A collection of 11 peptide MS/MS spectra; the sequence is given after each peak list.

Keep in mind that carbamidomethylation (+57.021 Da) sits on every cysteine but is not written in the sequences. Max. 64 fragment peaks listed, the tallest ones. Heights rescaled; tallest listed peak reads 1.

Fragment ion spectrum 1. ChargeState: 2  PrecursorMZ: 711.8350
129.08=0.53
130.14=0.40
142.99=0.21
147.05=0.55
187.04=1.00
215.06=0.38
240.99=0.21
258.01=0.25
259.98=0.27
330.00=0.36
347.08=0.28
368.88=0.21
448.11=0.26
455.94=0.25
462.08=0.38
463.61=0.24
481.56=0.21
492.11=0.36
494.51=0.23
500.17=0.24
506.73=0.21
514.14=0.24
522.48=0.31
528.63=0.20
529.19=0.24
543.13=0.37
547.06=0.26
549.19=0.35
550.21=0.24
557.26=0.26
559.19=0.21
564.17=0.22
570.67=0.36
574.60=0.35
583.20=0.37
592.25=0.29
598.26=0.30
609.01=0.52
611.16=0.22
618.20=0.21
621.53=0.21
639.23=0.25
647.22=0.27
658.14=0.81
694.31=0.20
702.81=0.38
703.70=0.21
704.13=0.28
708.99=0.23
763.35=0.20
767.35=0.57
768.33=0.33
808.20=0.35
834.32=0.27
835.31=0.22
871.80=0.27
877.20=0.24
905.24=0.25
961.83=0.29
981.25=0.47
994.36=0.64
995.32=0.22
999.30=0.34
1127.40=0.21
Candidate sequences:
#1 QENHFGESSFIK (fairly confident)
Theoretical neutral mass: 1421.6575 Da; Protein: Acetolactate synthase, large subunit (Tery_1928, Q113Z1)
Ion assignments:
129.08 y1-H2O
147.05 y1
240.99 b2-NH3
258.01 b2
259.98 y2
492.11 b4-NH3
494.51 y4
583.20 y10(2+)
639.23 b5-NH3
702.81 p-H2O(2+)
767.35 y7
768.33 y7 iso1

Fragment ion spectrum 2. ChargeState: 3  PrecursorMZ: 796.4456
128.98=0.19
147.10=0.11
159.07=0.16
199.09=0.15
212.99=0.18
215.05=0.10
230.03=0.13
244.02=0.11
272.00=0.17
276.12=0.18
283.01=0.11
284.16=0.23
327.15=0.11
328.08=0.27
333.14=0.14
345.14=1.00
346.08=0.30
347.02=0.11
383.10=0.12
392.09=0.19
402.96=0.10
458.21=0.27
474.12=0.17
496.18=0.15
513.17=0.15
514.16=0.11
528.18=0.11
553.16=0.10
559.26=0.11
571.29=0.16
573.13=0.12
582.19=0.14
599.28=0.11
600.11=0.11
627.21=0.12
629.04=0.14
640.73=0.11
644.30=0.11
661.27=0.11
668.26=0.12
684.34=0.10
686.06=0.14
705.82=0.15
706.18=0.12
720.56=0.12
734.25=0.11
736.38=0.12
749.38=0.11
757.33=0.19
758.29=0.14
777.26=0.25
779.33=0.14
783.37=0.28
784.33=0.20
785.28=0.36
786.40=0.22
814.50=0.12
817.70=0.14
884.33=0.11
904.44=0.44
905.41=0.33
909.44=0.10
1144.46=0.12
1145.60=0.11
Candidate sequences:
#1 LGIFKPTFPDQGDSVTIIIPTK (confident)
Theoretical neutral mass: 2386.3148 Da; Protein: Glycosyl transferase, group 1 (Tery_1360, Q116A2)
Ion assignments:
128.98 y1-H2O
147.10 y1
230.03 y2-H2O or y4(2+)
284.16 b3
327.15 y3-H2O
328.08 y3-NH3
345.14 y3
458.21 y4
559.26 b5
571.29 y5
684.34 y6
757.33 b7
785.28 y7
786.40 y7 iso1
904.44 b8
909.44 b17(2+)

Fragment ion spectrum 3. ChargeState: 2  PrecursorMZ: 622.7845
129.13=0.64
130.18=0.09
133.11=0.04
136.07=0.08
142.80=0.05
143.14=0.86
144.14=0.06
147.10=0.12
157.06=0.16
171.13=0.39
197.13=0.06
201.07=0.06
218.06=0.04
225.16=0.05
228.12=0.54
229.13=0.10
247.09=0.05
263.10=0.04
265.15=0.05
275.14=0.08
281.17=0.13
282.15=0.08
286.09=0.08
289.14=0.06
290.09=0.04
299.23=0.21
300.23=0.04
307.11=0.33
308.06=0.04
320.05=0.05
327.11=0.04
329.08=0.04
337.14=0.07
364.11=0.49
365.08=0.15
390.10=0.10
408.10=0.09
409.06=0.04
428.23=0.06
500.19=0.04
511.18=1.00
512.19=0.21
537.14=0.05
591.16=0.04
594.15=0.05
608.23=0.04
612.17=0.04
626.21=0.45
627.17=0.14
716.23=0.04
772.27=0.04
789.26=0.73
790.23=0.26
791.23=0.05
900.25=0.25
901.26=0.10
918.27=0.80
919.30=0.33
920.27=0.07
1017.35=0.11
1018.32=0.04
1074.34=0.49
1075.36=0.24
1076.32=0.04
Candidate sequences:
#1 GLGVEYDFGCK (confident)
Theoretical neutral mass: 1243.5543 Da; Protein: Carbohydrate-selective porin OprB (Tery_1234, Q116J0)
Ion assignments:
129.13 y1-H2O
136.07 imm. Y
143.14 a2
147.10 y1
171.13 b2
228.12 b3
289.14 y2-H2O
299.23 a4
307.11 y2
327.11 b4
364.11 y3
365.08 y3 iso1
428.23 a5
511.18 y4
512.19 y4 iso1
608.23 y5-H2O
626.21 y5
627.17 y5 iso1
716.23 b7-H2O
772.27 y6-NH3
789.26 y6
790.23 y6 iso1
900.25 y7-H2O
918.27 y7
919.30 y7 iso1
1017.35 y8
1018.32 y8 iso1
1074.34 y9
1075.36 y9 iso1

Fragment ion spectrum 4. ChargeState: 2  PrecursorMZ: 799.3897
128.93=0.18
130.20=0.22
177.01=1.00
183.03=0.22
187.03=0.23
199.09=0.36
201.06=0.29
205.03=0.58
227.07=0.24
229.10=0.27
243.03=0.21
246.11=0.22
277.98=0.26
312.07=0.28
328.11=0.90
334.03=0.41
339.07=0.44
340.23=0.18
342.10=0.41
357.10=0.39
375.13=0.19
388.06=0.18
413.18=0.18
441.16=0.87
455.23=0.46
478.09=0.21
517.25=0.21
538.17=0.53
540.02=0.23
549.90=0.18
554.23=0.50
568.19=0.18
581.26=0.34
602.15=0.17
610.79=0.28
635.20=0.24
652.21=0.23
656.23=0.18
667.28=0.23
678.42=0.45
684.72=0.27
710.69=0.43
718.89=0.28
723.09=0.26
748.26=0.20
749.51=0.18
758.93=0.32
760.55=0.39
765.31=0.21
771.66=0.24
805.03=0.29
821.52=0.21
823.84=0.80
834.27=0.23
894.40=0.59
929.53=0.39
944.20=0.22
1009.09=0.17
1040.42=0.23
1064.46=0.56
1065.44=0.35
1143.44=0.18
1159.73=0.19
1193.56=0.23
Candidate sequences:
#1 GFEAEGIELNYEVK (confident)
Theoretical neutral mass: 1596.7672 Da; Protein: Uncharacterized protein (Tery_2237, Q112V8)
Ion assignments:
128.93 y1-H2O
177.01 a2
187.03 b2-H2O
205.03 b2
229.10 y2-NH3
246.11 y2
334.03 b3
375.13 y3
538.17 y4
635.20 y5-NH3
652.21 y5
748.26 y6-NH3
765.31 y6
894.40 y7
1064.46 y9
1065.44 y9 iso1
1193.56 y10

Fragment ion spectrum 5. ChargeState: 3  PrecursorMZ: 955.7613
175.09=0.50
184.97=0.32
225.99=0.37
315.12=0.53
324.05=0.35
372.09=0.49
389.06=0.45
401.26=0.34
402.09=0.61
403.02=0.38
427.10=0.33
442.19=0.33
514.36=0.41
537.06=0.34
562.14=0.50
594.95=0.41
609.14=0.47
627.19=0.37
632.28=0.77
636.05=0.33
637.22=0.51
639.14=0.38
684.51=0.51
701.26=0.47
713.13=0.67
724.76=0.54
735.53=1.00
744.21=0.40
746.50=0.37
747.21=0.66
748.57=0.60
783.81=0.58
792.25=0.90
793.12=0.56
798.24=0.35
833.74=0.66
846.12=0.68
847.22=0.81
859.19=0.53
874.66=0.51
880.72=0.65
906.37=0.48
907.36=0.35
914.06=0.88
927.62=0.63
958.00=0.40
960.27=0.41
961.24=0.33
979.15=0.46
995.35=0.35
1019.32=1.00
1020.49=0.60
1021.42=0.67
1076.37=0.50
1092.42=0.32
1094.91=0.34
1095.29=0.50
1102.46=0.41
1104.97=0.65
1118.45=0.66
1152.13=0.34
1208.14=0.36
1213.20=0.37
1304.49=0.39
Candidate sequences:
#1 THYCGQVNSNNIEETVNLCGWVDR (fairly confident)
Theoretical neutral mass: 2864.2606 Da; Protein: Aspartate--tRNA(Asp/Asn) ligase (aspS, Q112K0)
Ion assignments:
175.09 y1
389.06 y3
402.09 b3
562.14 b4
632.28 y5
747.21 b6
792.25 y6
793.12 y6 iso1
960.27 b8
1019.32 y8
1020.49 y8 iso1
1118.45 y9

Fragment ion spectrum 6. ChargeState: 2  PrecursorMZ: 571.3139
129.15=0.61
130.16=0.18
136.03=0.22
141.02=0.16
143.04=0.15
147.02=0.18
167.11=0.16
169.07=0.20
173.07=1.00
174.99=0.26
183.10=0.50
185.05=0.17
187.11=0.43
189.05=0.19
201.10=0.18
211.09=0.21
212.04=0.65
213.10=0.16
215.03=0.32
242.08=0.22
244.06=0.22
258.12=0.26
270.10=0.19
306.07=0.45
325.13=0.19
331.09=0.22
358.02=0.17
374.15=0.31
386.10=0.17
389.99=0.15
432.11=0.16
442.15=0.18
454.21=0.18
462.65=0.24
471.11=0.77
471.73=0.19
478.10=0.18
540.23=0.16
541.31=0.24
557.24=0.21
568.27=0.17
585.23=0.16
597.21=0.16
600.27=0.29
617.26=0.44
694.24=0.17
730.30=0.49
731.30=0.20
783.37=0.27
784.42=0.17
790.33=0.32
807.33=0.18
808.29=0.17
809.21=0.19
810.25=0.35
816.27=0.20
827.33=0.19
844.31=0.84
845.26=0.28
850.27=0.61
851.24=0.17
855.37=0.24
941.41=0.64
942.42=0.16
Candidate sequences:
#1 SLPNINENLK (confident)
Theoretical neutral mass: 1140.6139 Da; Protein: Uncharacterized protein (Tery_0869, Q117Q0)
Ion assignments:
147.02 y1
173.07 a2
183.10 b2-H2O
201.10 b2
242.08 y2-H2O
270.10 a3
374.15 y3
471.11 y8(2+)
617.26 y5
730.30 y6
731.30 y6 iso1
827.33 y7-NH3
844.31 y7
845.26 y7 iso1
941.41 y8
942.42 y8 iso1

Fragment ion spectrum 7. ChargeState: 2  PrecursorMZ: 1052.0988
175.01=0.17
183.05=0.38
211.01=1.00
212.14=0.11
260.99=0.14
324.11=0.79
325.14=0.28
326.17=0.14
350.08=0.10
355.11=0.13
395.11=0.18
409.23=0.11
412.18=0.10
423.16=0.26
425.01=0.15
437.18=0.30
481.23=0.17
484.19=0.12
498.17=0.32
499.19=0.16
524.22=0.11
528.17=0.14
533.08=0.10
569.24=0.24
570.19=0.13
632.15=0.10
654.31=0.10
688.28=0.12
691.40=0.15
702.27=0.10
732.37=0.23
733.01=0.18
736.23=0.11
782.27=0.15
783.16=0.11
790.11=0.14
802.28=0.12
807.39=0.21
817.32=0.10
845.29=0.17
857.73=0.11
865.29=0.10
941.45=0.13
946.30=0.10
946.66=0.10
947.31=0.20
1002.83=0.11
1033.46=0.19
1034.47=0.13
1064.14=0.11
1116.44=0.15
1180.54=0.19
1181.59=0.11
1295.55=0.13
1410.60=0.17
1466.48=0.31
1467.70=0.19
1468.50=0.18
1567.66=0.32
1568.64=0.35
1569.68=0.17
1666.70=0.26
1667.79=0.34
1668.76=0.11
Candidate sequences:
#1 IPIIVTGNDFSTLYAPLIR (confident)
Theoretical neutral mass: 2102.1776 Da; Protein: Ribulose 1,5-bisphosphate carboxylase small subunit (Tery_1574, Q115H0)
Ion assignments:
175.01 y1
183.05 a2
211.01 b2
324.11 b3
409.23 a4
437.18 b4
481.23 y4-NH3
498.17 y4
569.24 y5
732.37 y6
845.29 y7
946.30 y8
1033.46 y9
1034.47 y9 iso1
1180.54 y10
1181.59 y10 iso1
1295.55 y11
1466.48 y13
1567.66 y14
1568.64 y14 iso1
1666.70 y15

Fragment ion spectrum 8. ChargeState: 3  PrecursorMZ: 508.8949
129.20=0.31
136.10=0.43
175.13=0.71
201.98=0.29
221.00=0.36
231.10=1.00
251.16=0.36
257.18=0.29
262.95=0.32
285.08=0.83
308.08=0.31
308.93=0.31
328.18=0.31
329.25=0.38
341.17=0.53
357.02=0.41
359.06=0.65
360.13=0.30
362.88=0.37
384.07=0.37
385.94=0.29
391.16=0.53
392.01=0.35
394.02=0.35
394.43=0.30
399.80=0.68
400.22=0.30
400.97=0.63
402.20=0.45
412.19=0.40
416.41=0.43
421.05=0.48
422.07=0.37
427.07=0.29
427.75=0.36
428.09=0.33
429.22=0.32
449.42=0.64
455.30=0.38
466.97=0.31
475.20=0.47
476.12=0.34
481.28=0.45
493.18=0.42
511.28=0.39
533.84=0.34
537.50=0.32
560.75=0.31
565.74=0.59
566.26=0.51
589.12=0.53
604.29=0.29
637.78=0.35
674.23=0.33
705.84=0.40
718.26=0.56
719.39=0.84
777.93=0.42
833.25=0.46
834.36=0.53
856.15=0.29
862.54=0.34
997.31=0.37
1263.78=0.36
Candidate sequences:
#1 EFTQSVDNEHYR (fairly confident)
Theoretical neutral mass: 1523.6641 Da; Protein: Uncharacterized protein (Tery_2341, Q112L3)
Ion assignments:
136.10 imm. Y
175.13 y1
466.97 y7(2+)
475.20 y3
604.29 y4
718.26 y5
833.25 y6

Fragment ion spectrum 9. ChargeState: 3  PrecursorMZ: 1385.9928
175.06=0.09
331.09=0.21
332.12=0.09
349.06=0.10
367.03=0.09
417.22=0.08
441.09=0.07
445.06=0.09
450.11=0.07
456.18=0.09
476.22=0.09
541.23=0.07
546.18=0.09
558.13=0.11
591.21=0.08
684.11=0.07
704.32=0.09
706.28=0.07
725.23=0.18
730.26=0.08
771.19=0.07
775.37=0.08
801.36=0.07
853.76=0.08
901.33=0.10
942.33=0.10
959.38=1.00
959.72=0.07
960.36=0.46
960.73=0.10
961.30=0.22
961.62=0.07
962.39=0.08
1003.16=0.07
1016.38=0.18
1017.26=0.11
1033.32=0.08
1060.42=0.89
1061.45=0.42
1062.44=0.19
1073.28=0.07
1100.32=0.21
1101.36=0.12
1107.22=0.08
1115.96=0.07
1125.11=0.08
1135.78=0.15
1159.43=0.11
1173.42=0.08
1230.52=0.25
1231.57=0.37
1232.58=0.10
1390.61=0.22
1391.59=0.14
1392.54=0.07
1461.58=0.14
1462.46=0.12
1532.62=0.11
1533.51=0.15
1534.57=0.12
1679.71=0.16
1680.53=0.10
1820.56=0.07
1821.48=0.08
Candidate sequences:
#1 DMGIEDPDKVYNAEELASGETVLFAACGITPGTLMEGVR (fairly confident)
Theoretical neutral mass: 4154.9486 Da; Protein: D-fructose 1,6-bisphosphatase class 2/sedoheptulose 1,7-bisphosphatase (Tery_0948, Q117I5)
Ion assignments:
175.06 y1
331.09 y3
417.22 b4
546.18 b5
591.21 y5
704.32 y6
725.23 b13(2+)
730.26 a7
853.76 b15(2+)
942.33 y9-NH3
959.38 y9
1060.42 y10
1073.28 b20-H2O(2+)
1100.32 b10
1101.36 b10 iso1
1173.42 y11
1230.52 y12
1390.61 y13
1391.59 y13 iso1
1461.58 y14
1462.46 y14 iso1
1532.62 y15
1679.71 y16
1680.53 y16 iso1

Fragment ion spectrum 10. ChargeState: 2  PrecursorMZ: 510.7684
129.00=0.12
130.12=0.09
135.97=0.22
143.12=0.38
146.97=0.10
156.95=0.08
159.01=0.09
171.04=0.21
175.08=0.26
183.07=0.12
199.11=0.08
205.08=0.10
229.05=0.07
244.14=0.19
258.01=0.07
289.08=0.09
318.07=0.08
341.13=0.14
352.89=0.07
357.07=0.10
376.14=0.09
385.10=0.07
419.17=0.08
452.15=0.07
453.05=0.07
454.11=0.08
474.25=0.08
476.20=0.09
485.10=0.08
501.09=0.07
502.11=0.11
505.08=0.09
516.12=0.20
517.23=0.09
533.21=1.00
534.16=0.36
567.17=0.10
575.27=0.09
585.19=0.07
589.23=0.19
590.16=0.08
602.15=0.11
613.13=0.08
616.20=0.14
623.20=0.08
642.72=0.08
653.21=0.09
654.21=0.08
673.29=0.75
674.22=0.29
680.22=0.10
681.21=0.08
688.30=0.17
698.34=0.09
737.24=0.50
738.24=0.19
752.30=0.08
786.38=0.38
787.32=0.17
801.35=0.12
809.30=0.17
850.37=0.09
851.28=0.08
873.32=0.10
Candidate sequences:
#1 GLLGM(+15.99)PFNR (confident)
Theoretical neutral mass: 1019.5222 Da; Protein: prolycopene isomerase (Tery_2192, Q113A2)
Ion assignments:
143.12 a2
156.95 y1-H2O
171.04 b2
175.08 y1
289.08 y2
341.13 b4
419.17 y3-NH3
533.21 y4
534.16 y4 iso1
567.17 b6-H2O
585.19 b6
680.22 y5
737.24 y6
738.24 y6 iso1
850.37 y7

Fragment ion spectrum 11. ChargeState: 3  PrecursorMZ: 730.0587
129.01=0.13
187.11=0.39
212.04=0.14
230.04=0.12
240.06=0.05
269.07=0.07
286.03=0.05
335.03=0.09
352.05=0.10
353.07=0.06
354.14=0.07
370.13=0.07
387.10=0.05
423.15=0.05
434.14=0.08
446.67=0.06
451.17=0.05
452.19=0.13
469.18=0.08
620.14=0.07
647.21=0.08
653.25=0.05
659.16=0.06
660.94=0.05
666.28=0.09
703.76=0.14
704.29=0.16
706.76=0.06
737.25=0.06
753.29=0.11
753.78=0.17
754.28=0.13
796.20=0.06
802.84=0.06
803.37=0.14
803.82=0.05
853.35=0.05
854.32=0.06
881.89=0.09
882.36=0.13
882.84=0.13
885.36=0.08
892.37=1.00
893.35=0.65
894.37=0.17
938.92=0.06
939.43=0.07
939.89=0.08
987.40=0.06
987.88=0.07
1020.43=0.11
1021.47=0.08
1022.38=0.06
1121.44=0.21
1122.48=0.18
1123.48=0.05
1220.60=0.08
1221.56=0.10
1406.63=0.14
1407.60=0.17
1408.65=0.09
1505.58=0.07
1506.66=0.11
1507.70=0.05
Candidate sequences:
#1 TLPNGTVVGEVTKPETINYR (confident)
Theoretical neutral mass: 2187.1535 Da; Protein: DNA-directed RNA polymerase subunit gamma (rpoC1, Q110H2)
Ion assignments:
187.11 a2
434.14 y3-H2O
446.67 y7(2+)
452.19 y3
666.28 y5
704.29 y12(2+)
753.78 y13(2+)
754.28 a8
802.84 y14(2+)
853.35 y15(2+)
882.36 y16(2+)
892.37 y7
893.35 y7 iso1
939.43 y17(2+)
987.40 y18(2+)
1020.43 y8
1021.47 y8 iso1
1121.44 y9
1122.48 y9 iso1
1220.60 y10
1406.63 y12

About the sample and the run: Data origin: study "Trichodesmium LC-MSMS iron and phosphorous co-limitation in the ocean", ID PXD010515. The sample was sourced from Trichodesmium erythraeum IMS101. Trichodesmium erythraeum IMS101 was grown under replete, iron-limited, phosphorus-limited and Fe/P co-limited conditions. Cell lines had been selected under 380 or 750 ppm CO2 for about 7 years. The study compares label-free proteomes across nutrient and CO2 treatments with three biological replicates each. The proteins underwent trypsin digestion. Note that the instrument was Orbitrap Fusion. Expect fragment mass errors of up to 0.5 m/z.